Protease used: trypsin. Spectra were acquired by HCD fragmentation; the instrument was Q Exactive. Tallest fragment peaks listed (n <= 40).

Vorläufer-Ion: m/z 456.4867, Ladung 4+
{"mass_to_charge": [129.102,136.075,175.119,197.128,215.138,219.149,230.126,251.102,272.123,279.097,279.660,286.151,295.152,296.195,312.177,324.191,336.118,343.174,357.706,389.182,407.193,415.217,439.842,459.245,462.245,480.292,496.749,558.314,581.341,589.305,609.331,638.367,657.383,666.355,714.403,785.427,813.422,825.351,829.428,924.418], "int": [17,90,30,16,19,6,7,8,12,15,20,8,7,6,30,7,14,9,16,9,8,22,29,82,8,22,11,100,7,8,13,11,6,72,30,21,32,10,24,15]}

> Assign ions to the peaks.
175.119 -> y1 | 312.177 -> y2 | 459.245 -> y3 | 230.126 -> y3++ | 558.314 -> y4 | 279.660 -> y4++ | 657.383 -> y5 | 714.403 -> y6 | 357.706 -> y6++ | 829.428 -> y7 | 415.217 -> y7++ | 496.749 -> y8++ | 295.152 -> y2-NH3 | 324.191 -> b3-H2O | 480.292 -> b4-H2O | 609.331 -> b5-H2O | 666.355 -> b6-H2O | 813.422 -> b7-H2O | 215.138 -> a2 | 251.102 -> YD-CO internal | 272.123 -> DGV internal | 279.097 -> YD internal | 286.151 -> RE internal | 336.118 -> YDG internal | 343.174 -> REG internal | 136.075 -> immonium Y

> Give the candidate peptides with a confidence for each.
{"ELVREGFYDGVVFHR": "99%"}

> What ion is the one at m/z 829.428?
m/z 829.428 is y7: the last 7 residues (DGVVFHR), charge 1+.

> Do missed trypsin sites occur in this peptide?
1 skipped, after R4.

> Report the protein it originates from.
Peptidyl-prolyl cis-trans isomerase (CCNA_01655, A0A0H3C7Y1), residues 36 to 50.

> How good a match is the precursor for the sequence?
From the calculated m/z, 456.4863, an error of +0.8 ppm follows.